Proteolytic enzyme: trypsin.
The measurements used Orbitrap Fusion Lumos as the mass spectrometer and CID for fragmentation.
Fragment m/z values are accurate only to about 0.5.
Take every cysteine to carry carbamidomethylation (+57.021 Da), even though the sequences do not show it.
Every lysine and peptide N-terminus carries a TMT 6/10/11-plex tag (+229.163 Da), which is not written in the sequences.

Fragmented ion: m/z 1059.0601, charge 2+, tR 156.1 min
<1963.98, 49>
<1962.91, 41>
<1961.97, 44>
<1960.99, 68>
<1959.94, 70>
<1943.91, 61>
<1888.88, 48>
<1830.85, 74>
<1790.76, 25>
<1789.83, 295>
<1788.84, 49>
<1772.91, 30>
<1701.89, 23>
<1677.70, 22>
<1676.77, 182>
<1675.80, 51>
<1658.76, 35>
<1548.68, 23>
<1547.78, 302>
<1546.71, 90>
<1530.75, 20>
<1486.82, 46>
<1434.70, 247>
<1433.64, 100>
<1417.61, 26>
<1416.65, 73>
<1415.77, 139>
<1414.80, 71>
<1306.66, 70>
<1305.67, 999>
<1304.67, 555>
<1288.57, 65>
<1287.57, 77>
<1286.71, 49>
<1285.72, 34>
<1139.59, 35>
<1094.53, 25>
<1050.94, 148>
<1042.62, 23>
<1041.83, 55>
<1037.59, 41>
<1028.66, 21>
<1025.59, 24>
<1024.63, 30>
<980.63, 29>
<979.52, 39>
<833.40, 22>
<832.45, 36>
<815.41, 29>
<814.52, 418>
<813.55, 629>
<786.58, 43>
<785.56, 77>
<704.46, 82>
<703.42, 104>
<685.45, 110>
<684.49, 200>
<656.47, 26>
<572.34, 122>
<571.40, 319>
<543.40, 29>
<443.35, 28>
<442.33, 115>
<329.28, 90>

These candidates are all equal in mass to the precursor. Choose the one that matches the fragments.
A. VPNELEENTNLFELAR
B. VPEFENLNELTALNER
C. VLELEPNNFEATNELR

Candidate C: VLELEPNNFEATNELR. In terms of matched b and y ions, the counts are 2 for A, 6 for B and 16 for C.

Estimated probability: 99%
Ion assignments:
b1: 329.28
b2: 442.33
b2 isotope: 443.35
a3: 543.40
b3: 571.40
b3 isotope: 572.34
a4: 656.47
b4: 684.49
b4 isotope: 685.45
y6: 703.42
a5: 785.56
b5: 813.55
b5 isotope: 814.52
y7: 832.45
y7 isotope: 833.40
y8: 979.52
y8 isotope: 980.63
b7: 1024.63
b7 isotope: 1025.59
p-NH3++: 1050.94
b9: 1285.72
y11-H2O: 1286.71
y11-NH3: 1287.57
y11-NH3 isotope: 1288.57
y11: 1304.67
b10: 1414.80
y12-H2O: 1415.77
y12: 1433.64
y13: 1546.71
y14-NH3: 1658.76
y14: 1675.80
y15: 1788.84